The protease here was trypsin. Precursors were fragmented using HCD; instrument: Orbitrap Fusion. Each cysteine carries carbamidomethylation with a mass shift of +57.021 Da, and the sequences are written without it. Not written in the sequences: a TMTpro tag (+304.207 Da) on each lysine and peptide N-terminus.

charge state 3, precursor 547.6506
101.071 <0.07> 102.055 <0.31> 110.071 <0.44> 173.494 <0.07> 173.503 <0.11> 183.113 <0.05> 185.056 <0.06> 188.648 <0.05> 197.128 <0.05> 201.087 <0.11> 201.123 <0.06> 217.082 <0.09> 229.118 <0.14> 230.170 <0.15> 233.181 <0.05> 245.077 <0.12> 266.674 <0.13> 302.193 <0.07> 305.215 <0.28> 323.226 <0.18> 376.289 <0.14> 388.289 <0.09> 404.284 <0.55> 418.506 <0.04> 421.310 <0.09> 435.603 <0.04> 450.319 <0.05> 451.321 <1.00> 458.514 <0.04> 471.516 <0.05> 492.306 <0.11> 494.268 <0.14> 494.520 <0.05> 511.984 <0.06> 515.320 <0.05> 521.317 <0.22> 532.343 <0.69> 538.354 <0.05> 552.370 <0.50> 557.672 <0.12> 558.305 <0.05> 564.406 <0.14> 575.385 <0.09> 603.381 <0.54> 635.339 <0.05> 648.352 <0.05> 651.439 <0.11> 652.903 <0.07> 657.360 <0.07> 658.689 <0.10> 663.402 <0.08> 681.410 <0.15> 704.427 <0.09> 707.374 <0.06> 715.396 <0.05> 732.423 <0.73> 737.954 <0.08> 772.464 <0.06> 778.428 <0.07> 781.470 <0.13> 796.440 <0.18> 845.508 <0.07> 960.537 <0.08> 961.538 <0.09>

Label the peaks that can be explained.
101.071 is immonium Q | 102.055 is immonium E | 201.087 is internal AE | 201.123 is internal LD-CO | 217.082 is internal DE-CO | 229.118 is internal LD | 245.077 is internal DE | 305.215 is intact tag | 376.289 is a1 | 404.284 is b1 | 451.321 is y1 | 515.320 is b2-NH3 | 532.343 is b2 | 552.370 is y2 | 575.385 is a3 | 603.381 is b3 | 663.402 is y3-H2O | 681.410 is y3 | 704.427 is a4 | 715.396 is b4-NH3 | 732.423 is b4 | 778.428 is y4-H2O | 796.440 is y4 | 845.508 is b5 | 960.537 is b6 | 961.538 is b6 isotope

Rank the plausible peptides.
VQAELDETK
Certainty: firm, 99%